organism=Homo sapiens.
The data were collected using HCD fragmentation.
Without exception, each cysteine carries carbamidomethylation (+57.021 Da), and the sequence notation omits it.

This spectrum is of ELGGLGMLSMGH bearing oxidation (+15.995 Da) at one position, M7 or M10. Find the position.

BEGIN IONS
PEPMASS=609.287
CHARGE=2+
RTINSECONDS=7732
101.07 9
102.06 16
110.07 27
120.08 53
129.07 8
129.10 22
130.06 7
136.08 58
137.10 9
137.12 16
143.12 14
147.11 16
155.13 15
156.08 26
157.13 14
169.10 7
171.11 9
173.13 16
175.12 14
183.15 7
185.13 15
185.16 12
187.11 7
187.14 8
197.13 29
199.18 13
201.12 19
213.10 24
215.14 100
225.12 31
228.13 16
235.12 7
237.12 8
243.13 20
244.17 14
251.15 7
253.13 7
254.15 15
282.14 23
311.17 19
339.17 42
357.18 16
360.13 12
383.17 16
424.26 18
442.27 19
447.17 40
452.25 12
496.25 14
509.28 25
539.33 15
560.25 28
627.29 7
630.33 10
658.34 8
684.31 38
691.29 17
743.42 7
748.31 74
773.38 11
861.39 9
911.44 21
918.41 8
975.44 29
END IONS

The modification lies on M10, hence ELGGLGMLSM[Oxidation]GH. y3 at 360.13, y4 at 447.17 and y5 at 560.25: consistent with M10, not with M7.

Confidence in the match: 0.99
Assigned peaks:
m/z 102.06: a1
m/z 110.07: immonium H
m/z 143.12: internal LG-28
m/z 156.08: y1
m/z 171.11: internal LG
m/z 173.13: internal LS-28
m/z 201.12: internal LS
m/z 213.10: y2
m/z 215.14: a2
m/z 225.12: b2-18
m/z 228.13: internal LGG
m/z 243.13: b2
m/z 282.14: b3-18
m/z 339.17: b4-18
m/z 357.18: b4
m/z 360.13: y3
m/z 383.17: y4-64
m/z 447.17: y4
m/z 452.25: b5-18
m/z 496.25: y5-64
m/z 509.28: b6-18
m/z 560.25: y5
m/z 627.29: y6-64
m/z 684.31: y7-64
m/z 691.29: y6
m/z 748.31: y7
m/z 911.44: y10-64
m/z 918.41: y9
m/z 975.44: y10